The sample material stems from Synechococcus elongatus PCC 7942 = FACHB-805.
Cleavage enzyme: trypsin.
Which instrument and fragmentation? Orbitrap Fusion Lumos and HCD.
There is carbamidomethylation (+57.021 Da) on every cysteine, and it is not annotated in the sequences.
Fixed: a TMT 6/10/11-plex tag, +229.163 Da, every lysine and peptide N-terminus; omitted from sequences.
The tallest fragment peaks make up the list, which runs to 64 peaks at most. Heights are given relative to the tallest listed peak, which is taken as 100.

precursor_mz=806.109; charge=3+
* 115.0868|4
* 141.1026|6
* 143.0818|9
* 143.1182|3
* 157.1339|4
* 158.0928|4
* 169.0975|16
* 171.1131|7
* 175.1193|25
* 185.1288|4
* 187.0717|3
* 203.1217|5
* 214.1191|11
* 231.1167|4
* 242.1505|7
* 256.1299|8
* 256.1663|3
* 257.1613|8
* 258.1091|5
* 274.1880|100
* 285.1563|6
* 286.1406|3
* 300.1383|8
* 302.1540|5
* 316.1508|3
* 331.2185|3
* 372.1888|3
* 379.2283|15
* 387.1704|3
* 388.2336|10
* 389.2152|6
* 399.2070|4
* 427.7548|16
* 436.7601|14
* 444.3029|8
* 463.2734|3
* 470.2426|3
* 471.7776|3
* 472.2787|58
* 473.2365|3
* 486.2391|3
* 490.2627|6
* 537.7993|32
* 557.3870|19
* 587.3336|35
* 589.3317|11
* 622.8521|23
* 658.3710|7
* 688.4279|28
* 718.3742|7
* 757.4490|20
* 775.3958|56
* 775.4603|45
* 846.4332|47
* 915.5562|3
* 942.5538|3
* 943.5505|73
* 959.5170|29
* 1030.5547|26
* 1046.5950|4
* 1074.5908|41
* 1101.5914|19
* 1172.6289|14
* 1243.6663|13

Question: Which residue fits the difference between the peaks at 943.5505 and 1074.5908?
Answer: The distance between the peaks is 131.0403, which fits the residue mass of methionine (M), 131.0405.

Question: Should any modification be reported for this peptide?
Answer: No modifications to list.

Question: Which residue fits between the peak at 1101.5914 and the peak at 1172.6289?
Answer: The spacing comes out at 71.0375. That corresponds to alanine (A), residue mass 71.0371.

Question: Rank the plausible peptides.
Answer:
1) TLLMSPAMVAAAAIAGEVTDVR (0.99)

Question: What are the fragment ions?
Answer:
y1	175.1193
y2	274.1880
y3	389.2152
y4	490.2627
y5	589.3317
y6	718.3742
y7	775.3958
y8	846.4332
y9	959.5170
y10	1030.5547
y11	1101.5914
y12	1172.6289
y13	1243.6663
b1	331.2185
b2	444.3029
b3	557.3870
b4	688.4279
b5	775.4603
b7	943.5505
b8	1074.5908
y1-NH3	158.0928
y2-NH3	257.1613
y3-NH3	372.1888
y4-NH3	473.2365
b5-H2O	757.4490
a7	915.5562
a8	1046.5950
int AA-CO	115.0868
int PA-CO	141.1026
int AA	143.0818
int VA-CO	143.1182
int AI-CO	157.1339
int PA	169.0975
int VA	171.1131
int AI	185.1288
int GE	187.0717
int MV-CO	203.1217
int AAA	214.1191
int MV	231.1167
int VAA	242.1505
int SPA	256.1299
int AAI	256.1663
int AGE	258.1091
int AAAA	285.1563
int GEV	286.1406
int PAM	300.1383
int AMV	302.1540
int VTD	316.1508
int MSPA	387.1704
int PAMV	399.2070
int PAMVA	470.2426

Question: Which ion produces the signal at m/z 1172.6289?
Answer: m/z 1172.6289 is identified as y12, representing the last 12 residues (AAAIAGEVTDVR), charge 1+.